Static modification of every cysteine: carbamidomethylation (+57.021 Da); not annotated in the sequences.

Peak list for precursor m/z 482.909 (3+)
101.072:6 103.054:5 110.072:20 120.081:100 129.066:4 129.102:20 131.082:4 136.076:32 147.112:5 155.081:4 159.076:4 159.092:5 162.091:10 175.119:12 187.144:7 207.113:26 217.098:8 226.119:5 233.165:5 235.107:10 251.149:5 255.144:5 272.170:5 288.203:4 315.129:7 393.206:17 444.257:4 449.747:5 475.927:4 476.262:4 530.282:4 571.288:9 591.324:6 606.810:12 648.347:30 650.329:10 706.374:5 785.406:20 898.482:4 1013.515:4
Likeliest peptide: FSAGADIHGFTAPR
Confidence: 99%
Modifications: none; Calculated monoisotopic mass: 1445.7052 Da; Intensity explained: 74%; Bond coverage: 11 of 13; Source protein: Peroxisomal bifunctional enzyme (EHHADH, A0ABI8A615); Residues: 140-153; Species: Felis catus; Stretches of unproven order: G4-A5, T11-A12
Fragment ions:
101.072: internal-AG-28
110.072: Imm-H
120.081: Imm-F
129.066: internal-AG
131.082: internal-SA-28
159.076: internal-SA
175.119: y1
207.113: a2
217.098: b2-18
235.107: b2
251.149: internal-IH
255.144: y2-17
272.170: y2
315.129: internal-AGAD
393.206: y7^2
444.257: y4
449.747: y8^2
571.288: y11^2
591.324: y5
606.810: y12^2
648.347: y6
650.329: y13^2
785.406: y7
898.482: y8
1013.515: y9

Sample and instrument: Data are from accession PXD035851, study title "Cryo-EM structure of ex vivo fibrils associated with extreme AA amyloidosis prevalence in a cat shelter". The sample was obtained from Felis catus. Conditions of this sample: strain: domestic short hair; material: kidney; health: AA amyloidosis with renal failure; setting: animal shelter. The digestion used trypsin. The spectra come from Q Exactive, and fragmentation was by HCD.